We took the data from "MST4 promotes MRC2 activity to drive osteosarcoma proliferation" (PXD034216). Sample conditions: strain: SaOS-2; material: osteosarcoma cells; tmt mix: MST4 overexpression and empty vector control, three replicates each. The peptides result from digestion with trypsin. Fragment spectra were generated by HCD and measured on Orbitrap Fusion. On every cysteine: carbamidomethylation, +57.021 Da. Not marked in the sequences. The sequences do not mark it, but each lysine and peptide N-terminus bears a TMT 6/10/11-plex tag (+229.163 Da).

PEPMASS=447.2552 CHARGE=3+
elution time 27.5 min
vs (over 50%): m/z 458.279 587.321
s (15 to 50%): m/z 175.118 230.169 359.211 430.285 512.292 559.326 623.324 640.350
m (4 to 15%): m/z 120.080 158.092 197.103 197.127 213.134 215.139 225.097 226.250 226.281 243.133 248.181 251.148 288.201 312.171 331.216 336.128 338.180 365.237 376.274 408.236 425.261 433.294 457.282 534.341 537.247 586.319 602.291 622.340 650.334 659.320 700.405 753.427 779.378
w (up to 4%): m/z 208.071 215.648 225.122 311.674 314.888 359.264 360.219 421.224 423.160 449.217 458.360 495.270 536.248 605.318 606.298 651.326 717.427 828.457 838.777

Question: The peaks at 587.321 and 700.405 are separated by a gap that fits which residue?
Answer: The separation is 113.084, consistent with leucine or isoleucine (L/I) at residue mass 113.084.

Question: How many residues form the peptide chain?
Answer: Length: 9 residues.

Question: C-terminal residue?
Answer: It is arginine (R).

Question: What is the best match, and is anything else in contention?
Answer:
- EVEIQSHLR - very high

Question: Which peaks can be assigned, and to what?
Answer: b3 587.321 | b2 458.279 | y4 512.292 | b1 359.211 | y1 175.118 | y5 640.350 | y5-NH3 623.324 | a3 559.326 | cleaved tag 230.169 | a2 430.285 | y3 425.261 | y2 288.201 | internal SH 225.097 | b4 700.405 | internal EI-CO 215.139 | a1 331.216 | internal EI 243.133 | y3++ 213.134 | y6 753.427 | y5-H2O 622.340 | y3-NH3 408.236 | y1-NH3 158.092 | internal HL 251.148 | internal SHL 338.180 | internal SH-CO 197.103 | y4-NH3 495.270 | b5 828.457 | y5-H2O++ 311.674 | internal EI-H2O 225.122